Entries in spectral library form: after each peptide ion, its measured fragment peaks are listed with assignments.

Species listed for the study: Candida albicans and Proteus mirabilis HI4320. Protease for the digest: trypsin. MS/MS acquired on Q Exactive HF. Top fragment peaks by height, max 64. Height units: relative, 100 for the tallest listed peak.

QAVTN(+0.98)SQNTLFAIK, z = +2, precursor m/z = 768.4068
120.08, 37 = imm F
127.09, 12
129.07, 12
129.10, 34 = y1-18
130.09, 36 = y1-17
143.12, 10
147.11, 64 = y1
154.10, 45
155.08, 84
157.13, 8
172.11, 92 = a2
173.13, 9 = internal-VT-28
182.09, 84 = b2-18
183.08, 25 = b2-17
199.07, 8 = internal-TN(+0.98)-18
200.10, 100 = b2
201.12, 22 = internal-VT
216.10, 17 = internal-SQ
217.08, 8 = internal-TN(+0.98)
219.11, 13 = internal-FA
236.14, 22
243.11, 8 = internal-QN
254.15, 23
260.20, 34 = y2
261.16, 8 = internal-LF
281.16, 34 = b3-18
282.14, 42 = b3-17
299.17, 71 = b3
313.11, 8
331.23, 37 = y3
332.19, 16 = internal-LFA
344.16, 7 = internal-QNT
364.20, 15
365.18, 10
382.21, 9 = b4-18
383.19, 22 = b4-17
400.22, 8 = b4
414.16, 8
431.19, 7 = internal-SQNT
440.21, 9
476.25, 7 = internal-NTLF
478.30, 61 = y4
497.23, 18 = b5-18
528.21, 11
529.19, 11
546.22, 15
591.38, 23 = y5
629.25, 14
641.29, 11
642.28, 8
692.43, 17 = y6
742.33, 12
806.49, 18
807.48, 8
927.41, 11 = b9-18
934.53, 10 = y8
960.43, 7
978.46, 7
1021.56, 29 = y9
1040.49, 11 = b10-18
1136.59, 22 = y10
1237.63, 23 = y11
1238.65, 16
1336.71, 7 = y12
Match probability: 99%

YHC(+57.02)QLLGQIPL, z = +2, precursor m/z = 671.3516
120.08, 15
129.10, 8
130.09, 4
136.08, 4 = imm Y
147.11, 7
155.08, 4
157.13, 5
159.09, 3
175.12, 8
183.15, 7
185.13, 3
186.09, 6 = internal-GQ
189.09, 3
197.13, 6
201.12, 3
215.14, 5
219.15, 4
226.12, 3
229.15, 100 = y2
247.14, 3
253.64, 2
263.07, 4
284.10, 4
289.10, 6 = internal-C(+57.02)Q
298.10, 3
300.16, 3
301.13, 13 = b2
302.79, 5
328.11, 3
395.23, 3
402.18, 7 = internal-C(+57.02)QL
409.16, 3
461.16, 9 = b3
475.93, 3
487.19, 5
507.23, 4
539.24, 4 = internal-HC(+57.02)QL
573.34, 4
589.22, 12 = b4
652.33, 3
674.31, 5 = a5
702.30, 13 = b5
773.43, 4
787.38, 3
815.39, 6 = b6
872.40, 7 = b7
887.37, 3
889.44, 4
1000.46, 9 = b8
Match probability: 99%

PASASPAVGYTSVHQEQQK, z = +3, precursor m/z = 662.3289
120.08, 7
129.10, 16 = y1-18
130.09, 9 = y1-17
131.08, 8 = internal-AS-28
136.08, 29 = imm Y
141.10, 100 = a2
147.11, 9 = y1
152.06, 7
155.08, 14
157.10, 8 = internal-VG
159.08, 14 = internal-AS
169.10, 97 = b2
169.13, 15
175.12, 7
185.09, 12 = internal-SP
212.10, 9
224.10, 11
238.12, 31 = b3-18
240.17, 7
242.11, 26
246.11, 8 = internal-SAS
256.13, 61 = b3
257.13, 8
257.16, 7 = y2-18
258.14, 10 = y2-17
266.12, 8 = internal-HQ
268.17, 20 = internal-PAV
273.13, 13
299.17, 7 = a4
309.16, 16 = b4-18
323.17, 8
327.17, 16 = b4
327.20, 19
329.19, 33
337.19, 10
341.18, 10
355.20, 14 = internal-SPAV
386.21, 11 = y3-17
396.19, 17 = b5-18
414.20, 21 = b5
430.24, 14
532.27, 10 = y4
572.31, 10
582.28, 9 = b7
613.32, 14
643.30, 9 = y5-17
651.29, 7
660.33, 14 = y5
686.36, 19
797.39, 38 = y6
814.41, 8
854.41, 8
871.44, 66
983.49, 15 = y8
984.51, 25
1022.50, 10
1071.56, 12
1084.55, 13 = y9
1085.53, 8
1128.58, 39
1225.62, 10
1287.62, 7
1304.63, 19 = y11
1403.68, 7 = y12
Match probability: 99%